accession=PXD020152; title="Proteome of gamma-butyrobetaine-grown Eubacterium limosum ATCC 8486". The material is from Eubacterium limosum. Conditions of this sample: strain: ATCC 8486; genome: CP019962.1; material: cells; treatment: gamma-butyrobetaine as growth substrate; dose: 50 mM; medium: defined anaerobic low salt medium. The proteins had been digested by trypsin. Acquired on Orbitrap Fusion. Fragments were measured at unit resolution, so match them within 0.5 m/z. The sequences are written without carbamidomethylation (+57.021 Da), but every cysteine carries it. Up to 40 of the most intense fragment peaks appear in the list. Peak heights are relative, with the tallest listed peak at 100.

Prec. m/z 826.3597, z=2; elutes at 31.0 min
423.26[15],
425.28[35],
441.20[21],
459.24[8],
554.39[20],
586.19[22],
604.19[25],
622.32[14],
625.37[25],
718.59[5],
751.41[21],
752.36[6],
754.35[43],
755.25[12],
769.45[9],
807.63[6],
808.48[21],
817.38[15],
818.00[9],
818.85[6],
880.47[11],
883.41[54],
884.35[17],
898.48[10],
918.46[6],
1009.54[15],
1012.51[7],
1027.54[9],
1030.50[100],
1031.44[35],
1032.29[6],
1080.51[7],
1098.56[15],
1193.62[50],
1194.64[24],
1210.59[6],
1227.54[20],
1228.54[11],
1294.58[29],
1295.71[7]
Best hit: EDLTYFEEAESYR
Assignment confidence: 99%
Next best: n/a
Mods: none
Mass error: -0.1 ppm
Backbone bonds with an ion: 8 of 12
What each peak is: 425.28 = y3; 441.20 = b4-H2O; 459.24 = b4; 554.39 = y4; 604.19 = b5-H2O; 622.32 = b5; 625.37 = y5; 751.41 = b6-H2O; 752.36 = b6-H2O iso1; 754.35 = y6; 755.25 = y6 iso1; 769.45 = b6; 817.38 = precursor-H2O++; 880.47 = b7-H2O; 883.41 = y7; 884.35 = y7 iso1; 898.48 = b7; 1009.54 = b8-H2O; 1012.51 = y8-H2O; 1027.54 = b8; 1030.50 = y8; 1031.44 = y8 iso1; 1080.51 = b9-H2O; 1098.56 = b9; 1193.62 = y9; 1194.64 = y9 iso1; 1210.59 = b10-NH3; 1227.54 = b10; 1228.54 = b10 iso1; 1294.58 = y10; 1295.71 = y10 iso1